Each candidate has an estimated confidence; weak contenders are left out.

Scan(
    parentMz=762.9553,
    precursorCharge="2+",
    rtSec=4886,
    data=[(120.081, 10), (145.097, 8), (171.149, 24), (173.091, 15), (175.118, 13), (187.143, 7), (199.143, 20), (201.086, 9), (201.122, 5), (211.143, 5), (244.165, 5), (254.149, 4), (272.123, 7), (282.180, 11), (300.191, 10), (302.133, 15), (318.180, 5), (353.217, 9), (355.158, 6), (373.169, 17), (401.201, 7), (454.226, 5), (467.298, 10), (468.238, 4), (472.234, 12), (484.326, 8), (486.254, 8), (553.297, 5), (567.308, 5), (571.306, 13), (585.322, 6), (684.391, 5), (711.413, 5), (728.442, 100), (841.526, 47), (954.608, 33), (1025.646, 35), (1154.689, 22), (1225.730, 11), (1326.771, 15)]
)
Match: VVTAEAIIPFPLVR (confidence 99%)
Monoisotopic mass: 1523.9076 Da; Bonds covered: 9 of 13; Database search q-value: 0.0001; Source protein: Protein misato homolog 1 (Msto1, Q2YDW2); Location: 353-366; Protein's organism: Mus musculus
Identified fragments: Imm-F 120.081, TA-CO internal 145.097, a2 171.149, TA internal 173.091, y1 175.118, b2 199.143, AE internal 201.086, VT internal 201.122, IP internal 211.143, AEA internal 272.123, b3-H2O 282.180, b3 300.191, TAE internal 302.133, b4-H2O 353.217, TAEA internal 373.169, VTAE internal 401.201, y4-NH3 467.298, y4 484.326, b6-H2O 553.297, b6 571.306, b7 684.391, y6-NH3 711.413, y6 728.442, y7 841.526, y8 954.608, y9 1025.646, y10 1154.689, y11 1225.730, y12 1326.771

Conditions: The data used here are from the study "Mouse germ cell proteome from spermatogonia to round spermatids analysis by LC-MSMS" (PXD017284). Taxon: Mus musculus. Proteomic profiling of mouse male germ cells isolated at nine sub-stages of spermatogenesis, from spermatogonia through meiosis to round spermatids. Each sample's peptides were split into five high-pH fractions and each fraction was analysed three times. Sample details: material: male germ cells; fraction: fraction 5. Proteolysis: trypsin. The instrument was Q Exactive HF, and the fragmentation method was HCD.